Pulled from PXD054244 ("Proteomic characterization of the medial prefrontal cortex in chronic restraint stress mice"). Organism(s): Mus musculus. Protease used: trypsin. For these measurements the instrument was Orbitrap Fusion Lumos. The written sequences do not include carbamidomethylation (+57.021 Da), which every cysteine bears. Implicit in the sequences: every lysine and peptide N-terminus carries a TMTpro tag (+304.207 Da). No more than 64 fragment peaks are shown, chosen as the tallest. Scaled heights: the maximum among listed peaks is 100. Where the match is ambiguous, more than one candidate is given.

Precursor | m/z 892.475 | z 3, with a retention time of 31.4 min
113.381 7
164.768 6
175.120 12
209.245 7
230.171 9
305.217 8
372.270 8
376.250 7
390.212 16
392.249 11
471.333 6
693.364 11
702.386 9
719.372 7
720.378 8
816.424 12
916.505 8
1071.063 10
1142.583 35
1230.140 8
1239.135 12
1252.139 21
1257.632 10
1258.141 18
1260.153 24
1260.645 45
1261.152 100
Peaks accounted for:
m/z 175.120: y1 +R
m/z 390.212: y4 +ASG
m/z 719.372: y7 +LSE
m/z 816.424: y8 +P
m/z 1142.583: y11 +PQT
m/z 693.364: y13^2 +SR
m/z 392.249: b1 +S
m/z 305.217: tag ion
Top candidate: SSGPSLAGTVESRPQTPLSEASGR, highly likely, 90%
Formula: C105[13C]7H188N32[15N]2O41
Matched intensity: 26%
Bonds covered: 7 of 23
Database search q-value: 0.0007
Protein match: Striated muscle-specific serine/threonine-protein kinase (Speg, Q62407)
Residues: 364-387